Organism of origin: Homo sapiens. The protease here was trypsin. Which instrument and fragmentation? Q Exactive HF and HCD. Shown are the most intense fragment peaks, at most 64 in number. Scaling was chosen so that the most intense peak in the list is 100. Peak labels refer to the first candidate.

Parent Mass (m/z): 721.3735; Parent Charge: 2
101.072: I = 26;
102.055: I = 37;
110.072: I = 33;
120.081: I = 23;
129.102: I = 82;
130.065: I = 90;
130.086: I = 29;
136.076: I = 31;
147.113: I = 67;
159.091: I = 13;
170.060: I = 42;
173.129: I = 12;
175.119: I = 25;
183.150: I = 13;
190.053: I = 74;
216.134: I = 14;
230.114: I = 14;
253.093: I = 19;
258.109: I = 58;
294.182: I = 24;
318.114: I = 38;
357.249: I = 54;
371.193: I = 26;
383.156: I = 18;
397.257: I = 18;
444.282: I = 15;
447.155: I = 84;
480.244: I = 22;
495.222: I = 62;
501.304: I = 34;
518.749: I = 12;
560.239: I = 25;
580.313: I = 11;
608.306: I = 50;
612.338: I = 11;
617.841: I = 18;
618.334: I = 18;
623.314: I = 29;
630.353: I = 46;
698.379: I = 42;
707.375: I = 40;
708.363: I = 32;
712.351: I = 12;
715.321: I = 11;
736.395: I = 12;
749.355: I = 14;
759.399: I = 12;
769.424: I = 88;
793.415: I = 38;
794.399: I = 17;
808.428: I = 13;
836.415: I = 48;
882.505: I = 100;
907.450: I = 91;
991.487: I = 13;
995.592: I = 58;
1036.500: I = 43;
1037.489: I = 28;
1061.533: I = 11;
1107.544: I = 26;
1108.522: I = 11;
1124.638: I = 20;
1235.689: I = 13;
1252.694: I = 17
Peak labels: y1 +K 147.11, y3 +HI 397.26, y6 +SVD 698.38, y7 +A 769.42, y8 +I 882.51, y9 +I 995.59, y10 +E 1124.64, y11 +Q 1252.69, b1 +(+42.01)-M(+15.99) 190.05, b2 +Q 318.11, b3 +E 447.16, b4 +I 560.24, y1-H2O 129.10, y1-NH3 130.09, y11-H2O++ 617.84, y11-NH3++ 618.33, b3-CH4SO 383.16, internal QEI 371.19, Imm-Q 101.07, Imm-E 102.06, Imm-H 110.07
Proposed peptide: (+42.01)-M(+15.99)QEIIASVDHIK (confident)
Precursor error: +2.9 ppm
Matched intensity: 43%
Bonds covered: 8 of 11
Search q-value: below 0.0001
Protein's organism: Homo sapiens
Order not shown by the fragments: S7-D9, H10-I11